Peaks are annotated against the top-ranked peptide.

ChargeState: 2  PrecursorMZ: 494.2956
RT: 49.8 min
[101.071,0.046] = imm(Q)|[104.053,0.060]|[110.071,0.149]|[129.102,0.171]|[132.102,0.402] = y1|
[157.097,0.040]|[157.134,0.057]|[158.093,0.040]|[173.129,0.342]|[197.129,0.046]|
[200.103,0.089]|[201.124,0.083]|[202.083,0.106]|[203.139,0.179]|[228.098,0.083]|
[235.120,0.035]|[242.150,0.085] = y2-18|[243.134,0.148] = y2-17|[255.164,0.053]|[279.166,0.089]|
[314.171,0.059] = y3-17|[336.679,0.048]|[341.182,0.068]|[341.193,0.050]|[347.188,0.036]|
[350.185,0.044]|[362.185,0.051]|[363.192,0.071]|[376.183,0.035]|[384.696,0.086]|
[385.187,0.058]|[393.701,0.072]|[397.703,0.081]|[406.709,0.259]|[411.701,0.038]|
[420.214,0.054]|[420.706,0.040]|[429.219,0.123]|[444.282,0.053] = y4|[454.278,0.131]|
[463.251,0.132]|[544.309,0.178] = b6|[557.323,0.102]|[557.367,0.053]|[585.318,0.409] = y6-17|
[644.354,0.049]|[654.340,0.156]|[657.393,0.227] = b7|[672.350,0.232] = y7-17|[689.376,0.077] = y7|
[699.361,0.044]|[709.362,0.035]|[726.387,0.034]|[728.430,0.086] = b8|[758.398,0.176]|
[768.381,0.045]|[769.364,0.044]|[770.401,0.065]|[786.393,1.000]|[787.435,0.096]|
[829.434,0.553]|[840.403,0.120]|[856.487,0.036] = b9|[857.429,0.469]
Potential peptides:
1) KAVSSAIAQL	confident, 99%
Modified residues: none; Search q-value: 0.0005; Species: Homo sapiens; Measured neutral mass: 986.577 Da; Stretches of unproven order: K1-V3, S4-A6

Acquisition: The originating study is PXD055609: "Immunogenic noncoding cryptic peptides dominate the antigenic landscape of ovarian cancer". organism=Homo sapiens. Experimental condition: clinical group: metastatic ovarian cancer; extract: HLA class I immunopeptidome. These peptides were analyzed without prior protease digestion. These are HCD spectra acquired on Orbitrap Eclipse.